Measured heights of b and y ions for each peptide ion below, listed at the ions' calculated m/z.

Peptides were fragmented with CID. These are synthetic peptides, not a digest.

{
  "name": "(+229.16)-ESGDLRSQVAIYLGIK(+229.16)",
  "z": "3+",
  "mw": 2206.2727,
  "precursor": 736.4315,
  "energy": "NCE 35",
  "peaks": [[359.213, 2, "b1"], [376.276, 8, "y1"], [444.243, 1, "b6++"], [489.360, 4, "y2"], [546.381, 10, "y3"], [551.788, 1, "b8++"], [553.363, 1, "y8++"], [601.322, 7, "b9++"], [617.392, 4, "y9++"], [618.293, 43, "b4"], [636.841, 4, "b10++"], [659.465, 6, "y4"], [660.908, 2, "y10++"], [693.383, 11, "b11++"], [774.915, 10, "b12++"], [795.501, 100, "y12++"], [822.529, 6, "y5"], [831.457, 7, "b13++"], [859.967, 8, "b14++"], [881.525, 1, "y14++"], [887.478, 1, "b6"], [916.509, 4, "b15++"], [925.041, 4, "y15++"], [935.613, 2, "y6"], [1006.650, 2, "y7"]]
}

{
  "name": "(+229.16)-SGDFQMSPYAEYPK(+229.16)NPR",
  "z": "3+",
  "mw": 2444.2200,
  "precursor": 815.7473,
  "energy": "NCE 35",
  "peaks": [[272.172, 5, "y2"], [317.202, 4, "b1"], [372.240, 2, "y4++"], [374.224, 4, "b2"], [386.215, 7, "y3"], [420.766, 11, "y5++"], [489.251, 73, "b3"], [502.298, 71, "y6++"], [566.819, 4, "y7++"], [602.338, 9, "y8++"], [636.319, 14, "b4"], [683.869, 7, "y9++"], [732.396, 64, "y10++"], [743.473, 5, "y4"], [764.378, 41, "b5"], [775.912, 30, "y11++"], [840.525, 48, "y5"], [841.432, 34, "y12++"], [895.418, 25, "b6"], [905.461, 7, "y13++"], [978.996, 100, "y14++"], [982.450, 50, "b7"], [1003.589, 27, "y6"], [1030.514, 12, "b14++"], [1036.509, 4, "y15++"], [1065.020, 12, "y16++"], [1079.503, 2, "b8"], [1087.535, 18, "b15++"], [1132.631, 16, "y7"], [1136.061, 12, "b16++"], [1203.668, 12, "y8"], [1242.566, 5, "b9"], [1313.603, 4, "b10"], [1366.732, 5, "y9"], [1442.646, 14, "b11"], [1463.784, 18, "y10"], [1550.816, 5, "y11"], [1605.709, 4, "b12"], [1681.857, 2, "y12"]]
}

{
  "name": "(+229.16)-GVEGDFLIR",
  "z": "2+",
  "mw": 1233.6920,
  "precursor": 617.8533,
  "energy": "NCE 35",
  "peaks": [[175.119, 2, "y1"], [287.192, 4, "b1"], [288.203, 1, "y2"], [386.260, 5, "b2"], [401.287, 2, "y3"], [515.303, 13, "b3"], [548.355, 100, "y4"], [572.324, 4, "b4"], [687.351, 100, "b5"], [720.404, 12, "y6"], [834.419, 17, "b6"], [849.446, 6, "y7"], [947.504, 27, "b7"], [948.515, 9, "y8"], [1060.588, 16, "b8"]]
}

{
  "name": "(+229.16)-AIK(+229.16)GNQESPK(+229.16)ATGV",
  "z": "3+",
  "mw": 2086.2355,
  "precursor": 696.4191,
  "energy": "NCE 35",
  "peaks": [[301.207, 10, "b1"], [386.278, 12, "b3++"], [401.255, 3, "y6++"], [414.291, 8, "b2"], [471.810, 19, "b5++"], [509.293, 3, "y8++"], [535.840, 34, "b6++"], [573.322, 8, "y9++"], [600.361, 100, "b7++"], [630.343, 25, "y10++"], [643.877, 78, "b8++"], [658.854, 20, "y11++"], [704.450, 3, "y5"], [771.549, 7, "b3"], [801.503, 42, "y6"], [828.571, 14, "b4"], [837.483, 27, "y12++"], [871.032, 17, "b10++"], [888.535, 44, "y7"], [894.025, 32, "y13++"], [906.551, 8, "b11++"], [942.614, 7, "b5"], [957.075, 32, "b12++"], [1017.578, 14, "y8"], [1145.636, 7, "y9"], [1199.715, 5, "b7"], [1286.747, 7, "b8"], [1316.701, 5, "y11"]]
}